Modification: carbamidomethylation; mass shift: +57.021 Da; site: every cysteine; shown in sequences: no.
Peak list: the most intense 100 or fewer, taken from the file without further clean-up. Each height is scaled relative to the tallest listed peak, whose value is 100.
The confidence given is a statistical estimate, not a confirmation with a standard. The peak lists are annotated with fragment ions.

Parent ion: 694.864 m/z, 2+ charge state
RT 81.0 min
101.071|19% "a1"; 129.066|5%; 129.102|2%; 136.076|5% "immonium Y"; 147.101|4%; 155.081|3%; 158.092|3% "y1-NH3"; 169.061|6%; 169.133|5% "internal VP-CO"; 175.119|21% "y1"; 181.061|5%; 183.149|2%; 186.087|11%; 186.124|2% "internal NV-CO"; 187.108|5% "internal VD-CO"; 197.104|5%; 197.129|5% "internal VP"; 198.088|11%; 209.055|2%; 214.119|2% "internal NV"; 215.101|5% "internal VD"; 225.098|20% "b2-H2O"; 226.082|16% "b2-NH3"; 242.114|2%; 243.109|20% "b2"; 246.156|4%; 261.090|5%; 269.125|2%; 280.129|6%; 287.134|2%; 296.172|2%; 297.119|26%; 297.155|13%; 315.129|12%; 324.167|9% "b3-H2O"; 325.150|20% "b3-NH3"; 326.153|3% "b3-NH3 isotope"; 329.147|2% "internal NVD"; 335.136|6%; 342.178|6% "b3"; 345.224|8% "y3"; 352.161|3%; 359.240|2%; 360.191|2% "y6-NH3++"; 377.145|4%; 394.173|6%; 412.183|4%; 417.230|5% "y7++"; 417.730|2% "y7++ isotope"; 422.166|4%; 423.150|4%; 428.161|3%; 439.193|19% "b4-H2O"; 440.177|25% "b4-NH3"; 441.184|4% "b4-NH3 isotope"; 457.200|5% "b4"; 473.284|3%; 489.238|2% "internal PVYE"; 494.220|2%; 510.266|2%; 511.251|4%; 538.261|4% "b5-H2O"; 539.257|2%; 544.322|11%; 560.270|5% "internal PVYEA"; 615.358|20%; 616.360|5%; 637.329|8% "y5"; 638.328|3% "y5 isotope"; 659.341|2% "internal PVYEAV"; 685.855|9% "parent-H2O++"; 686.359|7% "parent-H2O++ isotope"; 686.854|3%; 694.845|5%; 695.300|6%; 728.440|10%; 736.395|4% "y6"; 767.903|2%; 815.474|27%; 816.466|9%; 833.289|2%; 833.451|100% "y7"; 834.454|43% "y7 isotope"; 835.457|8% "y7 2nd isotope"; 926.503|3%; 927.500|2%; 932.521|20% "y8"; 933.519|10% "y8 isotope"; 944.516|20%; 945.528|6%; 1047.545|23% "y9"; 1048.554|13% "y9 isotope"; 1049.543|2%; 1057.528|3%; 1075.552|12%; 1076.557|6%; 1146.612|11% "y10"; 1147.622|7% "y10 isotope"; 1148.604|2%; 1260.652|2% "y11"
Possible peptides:
1) QNVDVPVYEAVR: confident
Chemical formula: C61H97N17O20; Cleavages seen: 9 of 11; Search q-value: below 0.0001; Organism: Chlamydomonas reinhardtii; Residues whose order the peaks leave open: Y8-E9, A10-V11

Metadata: The sample was sourced from Chlamydomonas reinhardtii. Sample conditions: strain: 21gr (CC-1690, mt+); genotype: wild type; material: cilia. Digestion was done with trypsin. Instrument and fragmentation method: Q Exactive HF, HCD.